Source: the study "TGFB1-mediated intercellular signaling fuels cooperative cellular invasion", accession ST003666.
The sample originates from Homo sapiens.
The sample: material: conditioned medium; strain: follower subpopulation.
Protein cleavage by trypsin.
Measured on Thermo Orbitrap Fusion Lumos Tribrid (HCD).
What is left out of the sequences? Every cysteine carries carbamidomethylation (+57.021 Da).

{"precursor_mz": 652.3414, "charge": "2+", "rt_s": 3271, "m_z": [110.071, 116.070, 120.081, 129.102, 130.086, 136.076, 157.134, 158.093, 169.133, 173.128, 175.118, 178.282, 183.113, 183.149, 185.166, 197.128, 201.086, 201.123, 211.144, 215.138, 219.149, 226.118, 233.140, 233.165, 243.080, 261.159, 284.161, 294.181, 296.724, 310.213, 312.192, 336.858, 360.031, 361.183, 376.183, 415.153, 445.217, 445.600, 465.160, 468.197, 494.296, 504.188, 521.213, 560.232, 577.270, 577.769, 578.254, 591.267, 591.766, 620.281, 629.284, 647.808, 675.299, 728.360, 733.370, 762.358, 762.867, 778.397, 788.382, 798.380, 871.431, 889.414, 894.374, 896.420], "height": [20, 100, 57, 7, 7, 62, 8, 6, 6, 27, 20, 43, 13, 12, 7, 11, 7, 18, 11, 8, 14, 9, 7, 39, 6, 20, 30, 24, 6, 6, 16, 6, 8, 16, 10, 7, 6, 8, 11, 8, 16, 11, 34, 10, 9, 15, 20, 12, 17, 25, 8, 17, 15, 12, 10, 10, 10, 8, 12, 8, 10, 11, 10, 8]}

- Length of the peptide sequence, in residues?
  12 residues.

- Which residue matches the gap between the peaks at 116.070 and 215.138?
  It works out to 99.068, which fits valine (V) (residue mass 99.068).

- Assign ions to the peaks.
  116.070 (y1), 215.138 (y2), 261.159 (b2), 376.183 (b3), 578.254 (b5), 675.299 (b6), 788.382 (b7), 889.414 (b8), 197.128 (y2-18), 445.217 (b4-18), 560.232 (b5-18), 871.431 (b8-18), 233.165 (a2), 294.181 (internal-PIT-18), 312.192 (internal-PIT), 465.160 (internal-FDSD), 120.081 (imm(F))

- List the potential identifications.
  LFDSDPITVTVP
Confidence: almost certain, 99%

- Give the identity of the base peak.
  m/z 116.070 is labelled y1, which refers to the last residue (P), charge 1+.

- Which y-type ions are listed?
  y1 and y2.

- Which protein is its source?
  Clusterin (CLU, P10909), residues 409 to 420.